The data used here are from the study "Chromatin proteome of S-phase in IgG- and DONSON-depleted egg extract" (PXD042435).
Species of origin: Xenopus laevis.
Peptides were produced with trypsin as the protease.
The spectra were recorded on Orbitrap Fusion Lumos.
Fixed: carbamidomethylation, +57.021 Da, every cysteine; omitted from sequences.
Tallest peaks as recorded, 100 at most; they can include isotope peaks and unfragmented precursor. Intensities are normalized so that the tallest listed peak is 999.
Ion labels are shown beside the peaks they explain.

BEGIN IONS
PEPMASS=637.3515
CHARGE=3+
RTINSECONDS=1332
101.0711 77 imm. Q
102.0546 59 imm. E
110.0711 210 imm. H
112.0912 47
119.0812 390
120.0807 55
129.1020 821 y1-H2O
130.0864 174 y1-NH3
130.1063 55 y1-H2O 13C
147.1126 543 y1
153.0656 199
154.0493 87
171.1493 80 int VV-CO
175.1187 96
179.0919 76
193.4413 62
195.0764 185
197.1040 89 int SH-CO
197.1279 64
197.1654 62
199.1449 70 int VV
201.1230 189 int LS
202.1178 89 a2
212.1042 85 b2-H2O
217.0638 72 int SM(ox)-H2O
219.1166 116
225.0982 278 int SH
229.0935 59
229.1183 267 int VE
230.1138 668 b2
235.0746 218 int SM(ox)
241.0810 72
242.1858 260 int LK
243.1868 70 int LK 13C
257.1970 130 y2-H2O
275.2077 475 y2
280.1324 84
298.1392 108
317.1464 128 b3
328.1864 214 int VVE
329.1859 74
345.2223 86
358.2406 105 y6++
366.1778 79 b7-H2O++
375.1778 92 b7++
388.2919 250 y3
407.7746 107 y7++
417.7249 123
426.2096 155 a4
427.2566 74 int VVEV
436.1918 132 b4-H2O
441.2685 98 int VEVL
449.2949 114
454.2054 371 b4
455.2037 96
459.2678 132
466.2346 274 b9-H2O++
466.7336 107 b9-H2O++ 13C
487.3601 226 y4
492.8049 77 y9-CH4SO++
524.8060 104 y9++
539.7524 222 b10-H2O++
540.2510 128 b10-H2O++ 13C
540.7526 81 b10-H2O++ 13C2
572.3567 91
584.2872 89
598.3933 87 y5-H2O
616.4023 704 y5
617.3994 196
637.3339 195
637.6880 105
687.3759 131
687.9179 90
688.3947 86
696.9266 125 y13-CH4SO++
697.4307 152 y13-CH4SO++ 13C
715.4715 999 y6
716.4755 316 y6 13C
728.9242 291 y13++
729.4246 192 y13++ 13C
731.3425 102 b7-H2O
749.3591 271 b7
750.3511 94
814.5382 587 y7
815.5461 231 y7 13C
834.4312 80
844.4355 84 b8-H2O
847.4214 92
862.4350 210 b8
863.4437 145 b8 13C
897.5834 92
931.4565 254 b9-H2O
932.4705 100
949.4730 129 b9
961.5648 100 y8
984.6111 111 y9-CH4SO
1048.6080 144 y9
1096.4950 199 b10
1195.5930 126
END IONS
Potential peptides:
#1 TQSHPPTLSM(ox)VVEVLKK [very strong, 99%]
Mods: oxidation on M10
Chemical formula: C84H144N22O26S
Mass error: -0.8 ppm
Share of listed intensity explained: 77%
Bonds covered: 13 of 16
Precursor neutral mass: 1909.033 Da